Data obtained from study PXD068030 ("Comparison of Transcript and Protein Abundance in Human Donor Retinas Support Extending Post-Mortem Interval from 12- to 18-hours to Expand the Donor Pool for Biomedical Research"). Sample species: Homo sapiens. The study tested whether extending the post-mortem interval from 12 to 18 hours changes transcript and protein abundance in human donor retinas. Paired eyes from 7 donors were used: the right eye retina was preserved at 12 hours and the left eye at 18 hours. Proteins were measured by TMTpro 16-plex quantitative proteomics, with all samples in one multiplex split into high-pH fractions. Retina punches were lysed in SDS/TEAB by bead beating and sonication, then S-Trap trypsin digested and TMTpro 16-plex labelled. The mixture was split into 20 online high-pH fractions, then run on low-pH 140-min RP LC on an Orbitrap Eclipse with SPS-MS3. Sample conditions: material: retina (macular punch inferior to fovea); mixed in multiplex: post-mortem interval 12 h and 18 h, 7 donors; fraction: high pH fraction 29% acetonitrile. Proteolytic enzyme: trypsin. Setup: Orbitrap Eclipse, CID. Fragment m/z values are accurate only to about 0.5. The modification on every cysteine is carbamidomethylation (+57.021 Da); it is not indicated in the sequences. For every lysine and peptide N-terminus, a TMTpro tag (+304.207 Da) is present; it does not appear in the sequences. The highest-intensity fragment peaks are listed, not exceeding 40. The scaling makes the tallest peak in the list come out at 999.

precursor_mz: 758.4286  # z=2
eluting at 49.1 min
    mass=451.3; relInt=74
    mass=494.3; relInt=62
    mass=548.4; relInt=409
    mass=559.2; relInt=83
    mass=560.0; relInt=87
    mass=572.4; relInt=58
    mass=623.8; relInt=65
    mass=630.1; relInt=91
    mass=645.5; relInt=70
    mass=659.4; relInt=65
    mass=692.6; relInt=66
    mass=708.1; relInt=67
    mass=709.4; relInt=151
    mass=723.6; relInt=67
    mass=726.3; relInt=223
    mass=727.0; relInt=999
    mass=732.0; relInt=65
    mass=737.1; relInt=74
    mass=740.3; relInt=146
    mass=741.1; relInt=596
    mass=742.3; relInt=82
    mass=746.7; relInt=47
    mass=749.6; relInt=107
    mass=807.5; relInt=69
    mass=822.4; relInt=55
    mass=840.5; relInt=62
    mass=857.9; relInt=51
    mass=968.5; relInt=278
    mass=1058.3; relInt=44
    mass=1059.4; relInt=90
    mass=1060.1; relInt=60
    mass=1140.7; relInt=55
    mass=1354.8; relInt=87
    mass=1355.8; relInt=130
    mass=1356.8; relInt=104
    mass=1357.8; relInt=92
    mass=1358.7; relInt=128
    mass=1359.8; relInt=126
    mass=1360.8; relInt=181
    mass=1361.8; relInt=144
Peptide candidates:
- AGFEMQPK | almost certain, 99%
Modified residues: only the fixed ones
Calculated monoisotopic mass: 1514.8412 Da
Error: +0.9 ppm
Source protein: T-complex protein 1 subunit eta (CCT7, Q99832)
Position in protein: 223-230
Precursor neutral mass: 1514.843 Da
Peak annotations: {"451.3": "y1 +K", "548.4": "y2 +P", "807.5": "y4 +MQ", "1140.7": "y7 +GFE", "709.4": "b4", "840.5": "b5 +M", "968.5": "b6 +Q", "659.4": "y3-NH3", "822.4": "b5-H2O", "749.6": "prec-H2O++"}